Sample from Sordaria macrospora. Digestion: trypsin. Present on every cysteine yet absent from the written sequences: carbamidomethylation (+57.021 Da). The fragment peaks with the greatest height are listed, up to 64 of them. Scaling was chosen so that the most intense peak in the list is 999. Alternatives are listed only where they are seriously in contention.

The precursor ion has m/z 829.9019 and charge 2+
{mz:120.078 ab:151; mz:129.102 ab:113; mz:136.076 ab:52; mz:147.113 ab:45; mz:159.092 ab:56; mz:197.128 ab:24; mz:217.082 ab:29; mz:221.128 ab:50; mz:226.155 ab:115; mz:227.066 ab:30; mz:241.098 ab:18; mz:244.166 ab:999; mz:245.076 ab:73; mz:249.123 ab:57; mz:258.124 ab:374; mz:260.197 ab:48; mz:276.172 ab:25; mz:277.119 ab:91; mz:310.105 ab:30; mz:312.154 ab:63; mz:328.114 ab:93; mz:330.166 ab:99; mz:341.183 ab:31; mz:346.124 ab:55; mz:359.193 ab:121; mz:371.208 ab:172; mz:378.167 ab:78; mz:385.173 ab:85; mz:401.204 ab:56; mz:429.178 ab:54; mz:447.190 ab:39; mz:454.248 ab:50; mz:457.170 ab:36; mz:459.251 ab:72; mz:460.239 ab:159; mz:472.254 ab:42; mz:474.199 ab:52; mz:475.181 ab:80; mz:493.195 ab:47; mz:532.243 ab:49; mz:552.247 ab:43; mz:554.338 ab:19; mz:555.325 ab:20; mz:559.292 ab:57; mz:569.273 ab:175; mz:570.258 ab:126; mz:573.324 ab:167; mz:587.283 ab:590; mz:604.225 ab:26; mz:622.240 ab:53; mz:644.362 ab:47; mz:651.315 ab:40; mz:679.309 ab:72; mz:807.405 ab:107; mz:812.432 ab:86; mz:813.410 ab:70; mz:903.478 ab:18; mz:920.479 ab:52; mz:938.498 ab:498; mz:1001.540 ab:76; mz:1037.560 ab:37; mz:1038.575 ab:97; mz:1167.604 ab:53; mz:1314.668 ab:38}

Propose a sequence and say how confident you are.
EDTFEVPGTEFFKL
Certainty: 0.99
Other possibilities: none

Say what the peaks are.
ion	m/z
y2	260.197
y4	554.338
y8	938.498
y9	1037.560
b2	245.076
b3	346.124
b4	493.195
b5	622.240
y8-H2O	920.479
b2-H2O	227.066
b3-H2O	328.114
b4-H2O	475.181
b5-H2O	604.225
a2	217.082
immonium F	120.078

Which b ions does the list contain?
b2, b3, b4 and b5.

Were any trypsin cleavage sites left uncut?
Missed sites: 1, after K13.

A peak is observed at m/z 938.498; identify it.
Identity of m/z 938.498: y8 - the last 8 residues (PGTEFFKL), charge 1+.